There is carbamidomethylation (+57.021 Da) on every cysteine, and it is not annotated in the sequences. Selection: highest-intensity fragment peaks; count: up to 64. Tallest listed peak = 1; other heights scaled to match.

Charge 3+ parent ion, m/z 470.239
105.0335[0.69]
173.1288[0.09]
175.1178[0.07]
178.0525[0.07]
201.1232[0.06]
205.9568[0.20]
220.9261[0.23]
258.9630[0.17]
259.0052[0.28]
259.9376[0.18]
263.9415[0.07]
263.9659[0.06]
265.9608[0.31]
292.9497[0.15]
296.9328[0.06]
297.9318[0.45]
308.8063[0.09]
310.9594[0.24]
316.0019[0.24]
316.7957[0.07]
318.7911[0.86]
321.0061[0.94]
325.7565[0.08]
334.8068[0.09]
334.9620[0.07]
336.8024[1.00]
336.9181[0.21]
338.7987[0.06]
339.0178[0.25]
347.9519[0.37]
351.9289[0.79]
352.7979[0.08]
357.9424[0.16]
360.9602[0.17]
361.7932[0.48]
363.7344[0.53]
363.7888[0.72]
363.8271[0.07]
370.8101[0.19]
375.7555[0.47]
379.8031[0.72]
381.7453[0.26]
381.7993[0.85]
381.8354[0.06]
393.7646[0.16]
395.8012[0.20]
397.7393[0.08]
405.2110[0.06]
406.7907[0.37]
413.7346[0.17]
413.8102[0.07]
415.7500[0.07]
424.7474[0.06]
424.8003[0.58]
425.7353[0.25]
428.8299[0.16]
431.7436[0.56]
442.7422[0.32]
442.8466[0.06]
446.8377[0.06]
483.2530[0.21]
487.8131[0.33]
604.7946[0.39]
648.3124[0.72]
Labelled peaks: 175.1178 y1 +R; 405.2110 y6^2; 483.2530 y8^2 +GV; 604.7946 y10^2 +NE; 648.3124 y11^2 +S; 201.1232 b2 +LS; 173.1288 a2
Putative peptide: LSNEGVMRPYSR, 90%
Molecular formula: C59H97N19O19S; Theoretical neutral mass: 1407.6929 Da; Bonds covered: 5 of 11; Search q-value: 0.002; Source protein: Uncharacterized protein (Tc00.1047053504105.60, Q4DZA7); Protein's organism: Trypanosoma cruzi; Order not shown by the fragments: N3-E4, G5-V6, M7-S11

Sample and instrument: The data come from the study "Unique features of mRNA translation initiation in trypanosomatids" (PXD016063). Species in the dataset: Leishmania tarentolae and Trypanosoma cruzi strain CL Brener. Digest: trypsin. Recorded on Q Exactive.